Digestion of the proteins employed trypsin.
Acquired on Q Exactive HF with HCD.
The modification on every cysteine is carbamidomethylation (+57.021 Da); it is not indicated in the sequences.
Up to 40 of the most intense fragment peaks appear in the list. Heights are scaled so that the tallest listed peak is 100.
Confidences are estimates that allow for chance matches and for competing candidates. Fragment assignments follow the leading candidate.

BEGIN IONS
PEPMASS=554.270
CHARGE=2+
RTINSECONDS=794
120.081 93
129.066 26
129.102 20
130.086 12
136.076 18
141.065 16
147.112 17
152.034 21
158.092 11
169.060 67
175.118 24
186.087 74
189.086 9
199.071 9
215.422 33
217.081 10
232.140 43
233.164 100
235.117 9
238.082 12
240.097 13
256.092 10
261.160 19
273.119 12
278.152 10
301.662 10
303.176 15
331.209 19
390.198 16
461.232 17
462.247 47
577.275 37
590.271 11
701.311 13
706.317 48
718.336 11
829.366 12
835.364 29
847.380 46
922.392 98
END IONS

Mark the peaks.
147.112 [y1 +K] | 461.232 [y4 +ANE] | 590.271 [y5 +E] | 847.380 [y7 +EQ] | 261.160 [b2 +FI] | 390.198 [b3 +E] | 718.336 [b6 +QEA] | 129.102 [y1-H2O] | 130.086 [y1-NH3] | 829.366 [y7-H2O] | 701.311 [b6-NH3] | 233.164 [a2] | 120.081 [immonium F]

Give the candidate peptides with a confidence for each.
  FIEQEANEK (very strong)

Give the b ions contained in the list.
b2, b3 and b6.